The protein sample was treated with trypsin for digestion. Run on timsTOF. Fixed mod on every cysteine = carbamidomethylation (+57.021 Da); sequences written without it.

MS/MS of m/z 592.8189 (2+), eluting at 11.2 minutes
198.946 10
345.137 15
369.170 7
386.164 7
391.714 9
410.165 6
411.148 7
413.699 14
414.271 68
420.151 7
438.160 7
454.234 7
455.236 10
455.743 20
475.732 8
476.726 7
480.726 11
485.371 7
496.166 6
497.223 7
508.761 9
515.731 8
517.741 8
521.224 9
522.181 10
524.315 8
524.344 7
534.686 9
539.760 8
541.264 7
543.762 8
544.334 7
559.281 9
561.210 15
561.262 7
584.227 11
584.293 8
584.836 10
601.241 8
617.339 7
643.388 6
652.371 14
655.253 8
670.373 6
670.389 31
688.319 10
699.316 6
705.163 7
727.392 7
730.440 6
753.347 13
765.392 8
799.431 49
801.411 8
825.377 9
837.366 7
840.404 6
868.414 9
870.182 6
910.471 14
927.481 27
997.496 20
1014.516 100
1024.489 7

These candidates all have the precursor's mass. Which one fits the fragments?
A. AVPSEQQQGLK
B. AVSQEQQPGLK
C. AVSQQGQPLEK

Option B.

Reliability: secure
Fragment assignments: 1014.516: y9 | 414.271: y4 | 799.431: y7 | 670.389: y6 | 927.481: y8 | 997.496: y9-NH3 | 345.137: int. SQE | 910.471: y8-NH3 | 753.347: b7-H2O | 455.236: y8-H2O^2 | 868.414: b8 | 386.164: int. QEQ